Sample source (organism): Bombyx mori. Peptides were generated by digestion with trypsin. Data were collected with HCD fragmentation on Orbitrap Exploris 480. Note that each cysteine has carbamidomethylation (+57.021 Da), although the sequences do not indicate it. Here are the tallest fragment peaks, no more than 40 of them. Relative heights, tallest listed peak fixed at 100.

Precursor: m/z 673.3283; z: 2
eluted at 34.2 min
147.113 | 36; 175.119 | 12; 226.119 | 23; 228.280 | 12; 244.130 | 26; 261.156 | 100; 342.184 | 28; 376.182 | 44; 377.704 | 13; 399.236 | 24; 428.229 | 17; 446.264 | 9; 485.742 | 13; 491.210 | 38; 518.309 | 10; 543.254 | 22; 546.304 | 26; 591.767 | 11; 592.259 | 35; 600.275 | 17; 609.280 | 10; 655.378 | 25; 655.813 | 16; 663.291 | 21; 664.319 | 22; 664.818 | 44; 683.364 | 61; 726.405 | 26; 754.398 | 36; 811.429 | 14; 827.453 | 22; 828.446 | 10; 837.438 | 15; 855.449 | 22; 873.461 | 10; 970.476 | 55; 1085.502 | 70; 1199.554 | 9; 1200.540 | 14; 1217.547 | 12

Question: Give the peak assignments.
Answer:
m/z 147.113: y1
m/z 244.130: y2-NH3
m/z 261.156: y2
m/z 342.184: b5^2
m/z 376.182: y3
m/z 377.704: b6^2
m/z 399.236: b3
m/z 428.229: b7^2
m/z 485.742: b8^2
m/z 491.210: y4
m/z 518.309: a4
m/z 543.254: b9^2
m/z 546.304: b4
m/z 591.767: b10-NH3^2
m/z 592.259: y5
m/z 600.275: b10^2
m/z 663.291: y6
m/z 664.319: parent-H2O^2
m/z 664.818: parent-NH3^2
m/z 683.364: b5
m/z 726.405: a6
m/z 754.398: b6
m/z 827.453: a7
m/z 837.438: b7-H2O
m/z 855.449: b7
m/z 970.476: b8
m/z 1085.502: b9
m/z 1199.554: b10

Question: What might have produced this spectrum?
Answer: RLEFHATN[Deamidated]DNK, 0.99

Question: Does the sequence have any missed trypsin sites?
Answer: Yes, 1: after R1.

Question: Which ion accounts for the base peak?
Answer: For m/z 261.156, the assignment is y2: the last 2 residues (NK), charge 1+.